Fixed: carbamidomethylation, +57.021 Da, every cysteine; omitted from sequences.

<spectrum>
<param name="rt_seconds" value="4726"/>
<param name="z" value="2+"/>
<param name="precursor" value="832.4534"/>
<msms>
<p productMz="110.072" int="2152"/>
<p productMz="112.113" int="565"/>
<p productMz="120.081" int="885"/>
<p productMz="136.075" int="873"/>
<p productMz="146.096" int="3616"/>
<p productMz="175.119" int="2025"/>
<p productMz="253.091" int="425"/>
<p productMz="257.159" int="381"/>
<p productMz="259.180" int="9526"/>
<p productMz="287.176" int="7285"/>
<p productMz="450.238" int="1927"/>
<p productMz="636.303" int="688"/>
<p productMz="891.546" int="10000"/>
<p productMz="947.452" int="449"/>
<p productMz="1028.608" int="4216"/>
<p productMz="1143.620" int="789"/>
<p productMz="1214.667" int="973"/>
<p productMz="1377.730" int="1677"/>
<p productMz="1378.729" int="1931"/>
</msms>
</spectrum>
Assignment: (+26.02)-LFYADHPFIFLVR, probability 0.85
Calculated monoisotopic mass: 1662.8922 Da
From protein: Serpin H1 (SERPINH1, P50454)
Protein's organism: Homo sapiens
Observed mass: 1662.892 Da
Assignments:
y1 175.119
y7 891.546
y8 1028.608
y10 1214.667
y11 1377.730
b2 287.176
b3 450.238
b5 636.303
y2-NH3 257.159
a1 112.113
a2 259.180
int. DH 253.091
Imm-H 110.072
Imm-F 120.081
Imm-Y 136.075
y11 isotope 1378.729

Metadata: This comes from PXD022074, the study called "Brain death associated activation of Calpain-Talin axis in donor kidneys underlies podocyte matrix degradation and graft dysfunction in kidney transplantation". Organism of origin: Homo sapiens. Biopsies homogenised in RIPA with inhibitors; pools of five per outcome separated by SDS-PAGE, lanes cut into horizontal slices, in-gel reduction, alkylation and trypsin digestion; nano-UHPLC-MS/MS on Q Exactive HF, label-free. Conditions of this sample: run type: fraction series; material: kidney cortex biopsy, pooled; fraction: gel slice 14. Proteolysis was carried out with trypsin. The experiment used Q Exactive HF as its mass spectrometer.